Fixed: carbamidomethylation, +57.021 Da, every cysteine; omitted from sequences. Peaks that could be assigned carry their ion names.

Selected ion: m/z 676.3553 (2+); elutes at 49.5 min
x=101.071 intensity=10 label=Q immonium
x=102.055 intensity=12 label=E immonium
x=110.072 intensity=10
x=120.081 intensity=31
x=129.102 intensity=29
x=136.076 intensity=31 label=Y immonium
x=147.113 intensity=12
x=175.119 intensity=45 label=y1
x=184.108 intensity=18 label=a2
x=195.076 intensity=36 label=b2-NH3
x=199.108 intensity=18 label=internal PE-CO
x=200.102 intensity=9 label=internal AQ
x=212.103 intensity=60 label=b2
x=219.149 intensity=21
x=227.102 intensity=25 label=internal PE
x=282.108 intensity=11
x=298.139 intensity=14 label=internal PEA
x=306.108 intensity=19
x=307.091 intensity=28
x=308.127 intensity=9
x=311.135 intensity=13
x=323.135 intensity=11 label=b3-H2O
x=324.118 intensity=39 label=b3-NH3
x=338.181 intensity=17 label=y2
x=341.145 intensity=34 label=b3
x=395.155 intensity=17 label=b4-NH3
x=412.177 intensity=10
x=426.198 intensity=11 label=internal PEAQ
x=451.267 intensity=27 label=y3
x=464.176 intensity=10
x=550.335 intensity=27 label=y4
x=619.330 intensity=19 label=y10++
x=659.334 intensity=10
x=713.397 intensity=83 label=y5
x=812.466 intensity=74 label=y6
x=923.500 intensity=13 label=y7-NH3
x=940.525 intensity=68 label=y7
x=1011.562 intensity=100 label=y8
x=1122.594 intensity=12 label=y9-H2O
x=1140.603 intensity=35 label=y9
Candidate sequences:
1. NPEAQVYVLYR (99%)
Calculated monoisotopic mass: 1350.6932 Da | Error: +2.1 ppm | Matched intensity: 80% | Bond coverage: 10 of 10 | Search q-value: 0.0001 | Order not fixed by the main ion series: none

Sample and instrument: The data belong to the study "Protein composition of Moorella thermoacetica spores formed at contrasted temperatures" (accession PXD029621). The analysed material came from Moorella thermoacetica ATCC 39073. The sample: strain: ATCC 39073; material: spores; treatment: sporulation at 55 °C; medium: meat liver agar; extract: total spore protein extract. Proteins were proteolysed with trypsin. Note that the data were acquired on Exactive Plus with HCD fragmentation.